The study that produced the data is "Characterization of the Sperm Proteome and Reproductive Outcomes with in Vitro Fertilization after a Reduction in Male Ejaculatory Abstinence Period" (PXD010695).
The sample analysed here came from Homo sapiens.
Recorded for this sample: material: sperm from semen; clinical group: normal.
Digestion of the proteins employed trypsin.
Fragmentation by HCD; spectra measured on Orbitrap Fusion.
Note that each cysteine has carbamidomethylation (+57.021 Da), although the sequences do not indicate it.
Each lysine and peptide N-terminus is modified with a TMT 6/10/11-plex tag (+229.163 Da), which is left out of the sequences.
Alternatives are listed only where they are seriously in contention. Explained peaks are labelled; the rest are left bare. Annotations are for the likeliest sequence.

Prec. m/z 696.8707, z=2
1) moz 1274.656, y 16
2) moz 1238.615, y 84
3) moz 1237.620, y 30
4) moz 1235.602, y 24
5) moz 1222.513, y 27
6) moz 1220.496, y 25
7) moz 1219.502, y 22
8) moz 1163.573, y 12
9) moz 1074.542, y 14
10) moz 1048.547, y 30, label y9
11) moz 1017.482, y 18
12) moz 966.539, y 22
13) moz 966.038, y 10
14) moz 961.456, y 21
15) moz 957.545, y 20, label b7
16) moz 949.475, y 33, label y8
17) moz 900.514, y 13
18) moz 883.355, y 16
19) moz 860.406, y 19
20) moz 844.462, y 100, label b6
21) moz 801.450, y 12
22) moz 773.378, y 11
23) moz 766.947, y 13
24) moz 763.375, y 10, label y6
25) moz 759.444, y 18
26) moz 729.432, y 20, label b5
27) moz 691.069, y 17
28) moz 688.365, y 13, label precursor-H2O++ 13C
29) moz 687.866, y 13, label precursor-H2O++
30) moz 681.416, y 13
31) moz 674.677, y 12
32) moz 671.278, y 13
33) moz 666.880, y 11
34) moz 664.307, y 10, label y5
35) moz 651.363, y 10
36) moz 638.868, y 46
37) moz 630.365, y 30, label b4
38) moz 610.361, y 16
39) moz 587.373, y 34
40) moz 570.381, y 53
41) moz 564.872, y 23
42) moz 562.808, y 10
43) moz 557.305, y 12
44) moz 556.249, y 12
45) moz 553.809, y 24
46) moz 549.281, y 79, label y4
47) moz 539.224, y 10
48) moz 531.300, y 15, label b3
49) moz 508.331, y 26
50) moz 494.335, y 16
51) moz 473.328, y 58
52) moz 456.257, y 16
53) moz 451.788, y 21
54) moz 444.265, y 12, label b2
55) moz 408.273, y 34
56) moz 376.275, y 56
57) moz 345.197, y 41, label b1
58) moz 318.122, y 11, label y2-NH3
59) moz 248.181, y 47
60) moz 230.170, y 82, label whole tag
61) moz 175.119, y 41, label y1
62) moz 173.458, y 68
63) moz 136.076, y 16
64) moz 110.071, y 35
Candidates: {"DVSVVDLTCR": "high, 99%"}
Modifications: only the fixed ones
Elemental formula: C55[13C]4H102N15[15N]O20S
Theoretical neutral mass: 1391.7282 Da
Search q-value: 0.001
Protein match: Glyceraldehyde-3-phosphate dehydrogenase, testis-specific (GAPDHS, O14556)
Residues: 311-320
Taxon: Homo sapiens
Peptide ends: one end was not made by the enzyme
Order taken from the database: T8-C9